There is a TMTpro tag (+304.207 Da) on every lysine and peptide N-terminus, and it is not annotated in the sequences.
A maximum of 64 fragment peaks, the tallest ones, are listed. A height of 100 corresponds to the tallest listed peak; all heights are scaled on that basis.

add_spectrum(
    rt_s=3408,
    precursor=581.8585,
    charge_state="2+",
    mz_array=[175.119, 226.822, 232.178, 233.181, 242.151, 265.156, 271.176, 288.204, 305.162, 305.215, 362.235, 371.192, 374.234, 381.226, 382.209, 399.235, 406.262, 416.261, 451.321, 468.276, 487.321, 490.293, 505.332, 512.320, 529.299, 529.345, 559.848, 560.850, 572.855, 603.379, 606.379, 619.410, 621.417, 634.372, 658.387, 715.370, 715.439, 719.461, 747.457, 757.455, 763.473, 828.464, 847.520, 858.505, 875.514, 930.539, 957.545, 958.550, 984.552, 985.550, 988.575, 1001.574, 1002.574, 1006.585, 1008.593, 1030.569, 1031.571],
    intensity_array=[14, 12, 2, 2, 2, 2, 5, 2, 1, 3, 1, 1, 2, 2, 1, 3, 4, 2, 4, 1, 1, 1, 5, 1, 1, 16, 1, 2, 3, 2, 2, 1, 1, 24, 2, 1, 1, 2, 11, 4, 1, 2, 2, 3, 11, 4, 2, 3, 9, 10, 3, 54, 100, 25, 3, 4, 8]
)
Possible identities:
* TVEIQIR, 0.99
PTMs: only the fixed ones; Theoretical neutral mass: 1161.7042 Da; Matched intensity: 30%; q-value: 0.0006; Precursor neutral mass: 1161.702 Da; Residues the ladder does not order: none
Marked peaks: 175.119 = y(1); 271.176 = y(2)-NH3; 288.204 = y(2); 305.215 = tag ion; 371.192 = internal EIQ; 399.235 = y(3)-NH3; 406.262 = b(1); 416.261 = y(3); 487.321 = b(2)-H2O; 505.332 = b(2); 512.320 = y(4)-NH3; 529.345 = y(4); 572.855 = precursor-H2O++; 606.379 = a(3); 634.372 = b(3); 658.387 = y(5); 719.461 = a(4); 747.457 = b(4); 757.455 = y(6); 847.520 = a(5); 875.514 = b(5)

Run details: The digesting enzyme was trypsin. MS/MS acquired on Orbitrap Fusion Lumos.